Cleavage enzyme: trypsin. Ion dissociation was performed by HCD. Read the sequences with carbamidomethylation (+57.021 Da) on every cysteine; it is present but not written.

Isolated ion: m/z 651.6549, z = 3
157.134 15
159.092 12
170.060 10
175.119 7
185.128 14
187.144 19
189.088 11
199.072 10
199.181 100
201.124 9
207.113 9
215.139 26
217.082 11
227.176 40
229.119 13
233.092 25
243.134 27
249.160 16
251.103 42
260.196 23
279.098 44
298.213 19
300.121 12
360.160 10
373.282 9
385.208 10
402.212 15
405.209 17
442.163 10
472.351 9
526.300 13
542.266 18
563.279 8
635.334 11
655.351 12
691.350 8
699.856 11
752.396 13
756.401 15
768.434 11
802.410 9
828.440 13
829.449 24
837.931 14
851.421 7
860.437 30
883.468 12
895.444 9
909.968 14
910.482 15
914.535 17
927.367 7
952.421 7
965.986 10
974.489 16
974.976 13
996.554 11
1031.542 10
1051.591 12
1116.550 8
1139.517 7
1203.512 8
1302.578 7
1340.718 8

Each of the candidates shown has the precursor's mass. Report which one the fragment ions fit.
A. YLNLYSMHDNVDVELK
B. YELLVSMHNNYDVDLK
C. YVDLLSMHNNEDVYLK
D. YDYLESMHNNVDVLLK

D, namely YDYLESMHNNVDVLLK. The number of matched b and y ions is 2 for A, 3 for B, 2 for C and 14 for D.

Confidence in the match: 99%
Ions assigned: {"187.144": "y3^2+", "251.103": "a2", "260.196": "y2", "279.098": "b2", "373.282": "y3", "442.163": "b3", "472.351": "y4", "526.300": "y9^2+", "635.334": "y11^2+", "691.350": "y12-17^2+", "699.856": "y12^2+", "756.401": "y13^2+", "837.931": "y14^2+", "895.444": "y15^2+", "914.535": "y8", "1051.591": "y9"}